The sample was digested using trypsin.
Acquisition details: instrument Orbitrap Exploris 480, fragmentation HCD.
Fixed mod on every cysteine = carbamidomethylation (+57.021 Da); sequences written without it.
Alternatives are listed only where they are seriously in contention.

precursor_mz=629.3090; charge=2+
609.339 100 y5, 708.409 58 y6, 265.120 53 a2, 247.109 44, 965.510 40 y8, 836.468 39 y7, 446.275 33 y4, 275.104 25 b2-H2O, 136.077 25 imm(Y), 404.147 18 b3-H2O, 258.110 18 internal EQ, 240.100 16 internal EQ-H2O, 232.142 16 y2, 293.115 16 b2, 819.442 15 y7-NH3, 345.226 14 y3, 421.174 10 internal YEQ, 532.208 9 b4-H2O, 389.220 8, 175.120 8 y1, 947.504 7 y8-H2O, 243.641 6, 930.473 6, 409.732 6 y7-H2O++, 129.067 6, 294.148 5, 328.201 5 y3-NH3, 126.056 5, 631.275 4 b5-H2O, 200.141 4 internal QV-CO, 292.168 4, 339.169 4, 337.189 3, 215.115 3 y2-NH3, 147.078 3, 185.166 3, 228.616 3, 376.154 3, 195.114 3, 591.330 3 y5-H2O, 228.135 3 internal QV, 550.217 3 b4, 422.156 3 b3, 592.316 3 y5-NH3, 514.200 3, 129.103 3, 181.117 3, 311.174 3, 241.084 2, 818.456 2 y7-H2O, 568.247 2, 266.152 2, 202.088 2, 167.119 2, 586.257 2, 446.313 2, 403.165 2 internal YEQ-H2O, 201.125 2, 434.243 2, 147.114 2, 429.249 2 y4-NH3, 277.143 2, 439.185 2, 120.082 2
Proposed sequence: EYEQVYTLGR
Certainty: 99%
Chemical formula: C56H84N14O19
Precursor mass error: -0.2 ppm
Intensity explained: 80%
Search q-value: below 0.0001
Neutral mass: 1256.603 Da